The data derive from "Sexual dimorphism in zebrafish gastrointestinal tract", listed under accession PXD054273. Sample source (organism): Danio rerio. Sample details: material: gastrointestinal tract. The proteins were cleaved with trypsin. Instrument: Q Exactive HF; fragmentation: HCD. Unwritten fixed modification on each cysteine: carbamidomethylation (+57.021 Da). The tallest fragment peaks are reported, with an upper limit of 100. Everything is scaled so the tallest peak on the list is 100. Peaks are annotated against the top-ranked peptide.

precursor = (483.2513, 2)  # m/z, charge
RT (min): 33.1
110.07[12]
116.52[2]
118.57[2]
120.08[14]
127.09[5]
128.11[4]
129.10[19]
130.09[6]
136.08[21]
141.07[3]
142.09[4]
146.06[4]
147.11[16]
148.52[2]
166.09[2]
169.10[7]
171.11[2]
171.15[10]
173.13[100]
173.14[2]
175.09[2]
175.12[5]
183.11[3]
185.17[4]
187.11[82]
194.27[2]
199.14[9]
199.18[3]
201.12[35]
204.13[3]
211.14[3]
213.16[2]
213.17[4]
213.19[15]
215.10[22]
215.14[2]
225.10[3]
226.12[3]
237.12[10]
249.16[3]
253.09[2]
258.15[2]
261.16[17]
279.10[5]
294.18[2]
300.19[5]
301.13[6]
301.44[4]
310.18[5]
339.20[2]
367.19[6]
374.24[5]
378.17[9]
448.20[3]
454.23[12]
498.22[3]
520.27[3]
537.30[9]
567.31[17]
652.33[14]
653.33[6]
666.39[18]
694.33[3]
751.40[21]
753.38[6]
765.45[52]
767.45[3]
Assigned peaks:
y1-H2O 129.10
y1-NH3 130.09
imm(Y) 136.08
y1 147.11
a2 187.11
b2 215.10
y2 261.16
y6-H2O^2+ 367.19
y3 374.24
int. VDY 378.17
y4-NH3 520.27
y4 537.30
y5 652.33
y6 751.40
Potential peptides:
  DVVDYINK (firm, 99%)
Mods: none; Formula: C43H68N10O15; Bond coverage: 6 of 7; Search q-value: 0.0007; Source protein: Apolipoprotein B-100 (apoba, A0A8N7T7N7); Protein's organism: Danio rerio; Observed mass: 964.488 Da
Likely also present: TVVVLSGYK (2+), giving b2 201.12, b3 300.19, y2 310.18, y4 454.23, y5 567.31, y6 666.39, y7 765.45